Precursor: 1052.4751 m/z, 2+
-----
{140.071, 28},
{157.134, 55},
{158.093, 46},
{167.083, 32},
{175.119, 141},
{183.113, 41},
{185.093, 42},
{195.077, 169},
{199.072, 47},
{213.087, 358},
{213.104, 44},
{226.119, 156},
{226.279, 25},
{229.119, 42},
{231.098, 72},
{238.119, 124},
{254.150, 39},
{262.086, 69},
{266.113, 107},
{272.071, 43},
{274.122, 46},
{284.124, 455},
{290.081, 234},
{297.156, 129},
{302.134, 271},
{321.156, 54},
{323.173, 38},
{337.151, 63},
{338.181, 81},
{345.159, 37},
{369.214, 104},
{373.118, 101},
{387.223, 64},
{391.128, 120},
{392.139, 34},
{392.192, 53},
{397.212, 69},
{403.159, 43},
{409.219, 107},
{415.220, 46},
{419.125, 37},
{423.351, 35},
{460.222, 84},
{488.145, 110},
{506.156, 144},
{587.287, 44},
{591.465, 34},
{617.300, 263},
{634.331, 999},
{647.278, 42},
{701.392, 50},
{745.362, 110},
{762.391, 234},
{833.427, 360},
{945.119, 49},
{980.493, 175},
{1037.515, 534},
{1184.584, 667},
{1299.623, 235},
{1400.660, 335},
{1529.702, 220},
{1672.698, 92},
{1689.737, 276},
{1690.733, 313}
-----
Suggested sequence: ETAIC[Carbamidomethyl]ETDFGFAQPQAYR (99%)
PTMs: carbamidomethylation on C5
Chemical formula: C92H134N24O31S
Calculated monoisotopic mass: 2102.9368 Da
Matched intensity: 84%
Cleavages seen: 15 of 17
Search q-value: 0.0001
Observed mass: 2102.936 Da
Order not fixed by the main ion series: E1-T2, P14-Q15
Ions assigned: 158.093 y1-NH3, 175.119 y1, 213.087 b2-H2O, 226.119 int. QP, 231.098 b2, 262.086 int. C[Carbamidomethyl]E-CO, 272.071 int. C[Carbamidomethyl]E-H2O, 274.122 int. IC[Carbamidomethyl], 284.124 b3-H2O, 290.081 int. C[Carbamidomethyl]E, 297.156 int. AQP, 302.134 b3, 321.156 y2-NH3, 338.181 y2, 345.159 int. AIC[Carbamidomethyl], 373.118 int. C[Carbamidomethyl]ET-H2O, 387.223 a4, 391.128 int. C[Carbamidomethyl]ET, 392.192 y3-NH3, 397.212 b4-H2O, 409.219 y3, 415.220 b4, 460.222 int. PQAY, 506.156 int. C[Carbamidomethyl]ETD, 617.300 y5-NH3, 634.331 y5, 745.362 y6-NH3, 762.391 y6, 833.427 y7, 980.493 y8, 1037.515 y9, 1184.584 y10, 1299.623 y11, 1400.660 y12, 1529.702 y13, 1672.698 y14-NH3, 1689.737 y14, 1690.733 y14 iso1

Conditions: Sample from Madurella mycetomatis. The sample: strain: MM55; material: mycelia; treatment: iron limitation; time: 7 days; medium: iron-deplete yeast nitrogen base with glucose and glutamine, pH 6.5; extract: SDS lysate, FASP tryptic digest. Proteolysis was carried out with trypsin. Data were collected with HCD fragmentation on Q Exactive.